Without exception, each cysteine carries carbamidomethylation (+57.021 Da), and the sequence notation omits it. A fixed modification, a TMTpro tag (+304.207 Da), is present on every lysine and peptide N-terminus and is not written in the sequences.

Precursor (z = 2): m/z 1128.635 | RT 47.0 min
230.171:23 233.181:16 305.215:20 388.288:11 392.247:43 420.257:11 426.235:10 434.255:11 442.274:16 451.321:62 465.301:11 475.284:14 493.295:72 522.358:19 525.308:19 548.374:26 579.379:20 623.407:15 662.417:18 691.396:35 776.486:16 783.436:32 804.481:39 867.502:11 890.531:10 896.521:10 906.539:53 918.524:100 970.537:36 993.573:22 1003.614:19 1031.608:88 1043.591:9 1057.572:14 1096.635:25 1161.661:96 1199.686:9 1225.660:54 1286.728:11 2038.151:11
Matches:
- STPTINIPASPFM(+15.99)QK, 0.99
Calculated mass: 2255.2481 Da
Matched intensity: 82%
Bonds covered: 10 of 14
Source protein: Lymphokine-activated killer T-cell-originated protein kinase (PBK, Q96KB5)
Specificity: one end was not made by the enzyme
Assigned peaks:
mz,ion
451.321,y1
579.379,y2
970.537,y5
1057.572,y6
1225.660,y8
783.436,y11^2
392.247,b1
493.295,b2
691.396,b4
804.481,b5
918.524,b6
1031.608,b7
1199.686,b9
1286.728,b10
662.417,y3-CH4SO
906.539,y5-CH4SO
993.573,y6-CH4SO
1161.661,y8-CH4SO
475.284,b2-H2O
465.301,a2
776.486,a5
890.531,a6
1003.614,a7
1096.635,prec-CH4SO^2
426.235,int. PTIN
305.215,cleaved tag

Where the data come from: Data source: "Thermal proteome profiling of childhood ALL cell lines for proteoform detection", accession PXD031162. The sample comes from Homo sapiens. The sample: material: cells; health: childhood B cell precursor acute lymphoblastic leukemia; extract: soluble protein after heat treatment; fraction: 57. Proteolysis: trypsin. Which instrument and fragmentation? Q Exactive HF and HCD.